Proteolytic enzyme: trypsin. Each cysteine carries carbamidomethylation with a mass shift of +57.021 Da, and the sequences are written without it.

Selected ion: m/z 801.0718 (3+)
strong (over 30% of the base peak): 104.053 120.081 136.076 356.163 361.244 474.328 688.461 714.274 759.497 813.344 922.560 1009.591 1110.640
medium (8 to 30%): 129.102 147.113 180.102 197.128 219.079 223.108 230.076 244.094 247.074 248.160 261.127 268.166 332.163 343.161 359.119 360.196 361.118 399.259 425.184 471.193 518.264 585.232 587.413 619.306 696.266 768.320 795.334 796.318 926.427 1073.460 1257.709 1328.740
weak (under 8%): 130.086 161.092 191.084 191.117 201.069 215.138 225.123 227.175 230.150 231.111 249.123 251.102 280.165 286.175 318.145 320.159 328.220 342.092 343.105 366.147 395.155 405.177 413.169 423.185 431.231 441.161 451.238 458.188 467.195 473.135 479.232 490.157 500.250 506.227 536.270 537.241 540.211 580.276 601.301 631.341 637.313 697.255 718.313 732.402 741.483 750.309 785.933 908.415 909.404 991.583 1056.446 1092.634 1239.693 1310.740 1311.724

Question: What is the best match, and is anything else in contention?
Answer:
* [Gln->pyro-Glu]-QLMDNEVLM[Oxidation]AFTSYATIILTK | 0.99

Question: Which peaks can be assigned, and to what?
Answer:
- 120.081: imm F
- 714.274: b6+
- 104.053: imm M
- 1110.640: y10+
- 759.497: y7+
- 1009.591: y9+
- 136.076: imm Y
- 356.163: b3+
- 361.244: y3+
- 688.461: y6+
- 474.328: y4+
- 922.560: y8+
- 813.344: b7+
- 248.160: y2+
- 197.128: a2+
- 926.427: b8+
- 247.074: int MD
- 359.119: int DNE
- 244.094: int NE
- 1257.709: y11+
- 1328.740: y12+
- 261.127: int LM[Oxidation]
- 587.413: y5+
- 332.163: int LM[Oxidation]A
- 219.079: int M[Oxidation]A
- 223.108: int SY-CO
- 147.113: y1+
- 585.232: b5+
- 796.318: b7-NH3+
- 129.102: y1-H2O+
- 361.118: int MDN
- 1073.460: b9+
- 471.193: b4+
- 360.196: int VLM[Oxidation]
- 343.161: int NEV
- 268.166: int ATI-H2O
- 230.076: int DN
- 696.266: b6-H2O+
- 795.334: b7-H2O+
- 399.259: int ATII
- 431.231: int VLM[Oxidation]A
- 366.147: int M[Oxidation]AF
- 697.255: b6-NH3+
- 1310.740: y12-H2O+
- 991.583: y9-H2O+
- 458.188: int DNEV
- 490.157: int MDNE
- 909.404: b8-NH3+
- 227.175: int II
- 215.138: int TI
- 191.084: int M[Oxidation]A-CO
- 1239.693: y11-H2O+
- 1056.446: b9-NH3+
- 908.415: b8-H2O+
- 225.123: b2+
- 251.102: int SY
- 1092.634: y10-H2O+
- 130.086: y1-NH3+
- 423.185: int TSYA
- 741.483: y7-H2O+
- 320.159: int AFT
- 230.150: y2-H2O+
- 479.232: int LM[Oxidation]AF
- 249.123: int FT
- 1311.724: y12-NH3+
- 467.195: int M[Oxidation]AFT
- 231.111: int FT-H2O
- 286.175: int ATI
- 785.933: y14-H2O++

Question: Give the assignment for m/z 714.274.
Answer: m/z 714.274 is b6+: the first 6 residues (QLMDNE), charge 1+.

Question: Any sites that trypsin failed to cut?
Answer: Missed cleavages: none.

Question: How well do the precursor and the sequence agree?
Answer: The mass error is -0.9 ppm, as the calculated m/z is 801.0725.

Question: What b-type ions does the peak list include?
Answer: b2, b3, b4, b5, b6, b7, b8 and b9.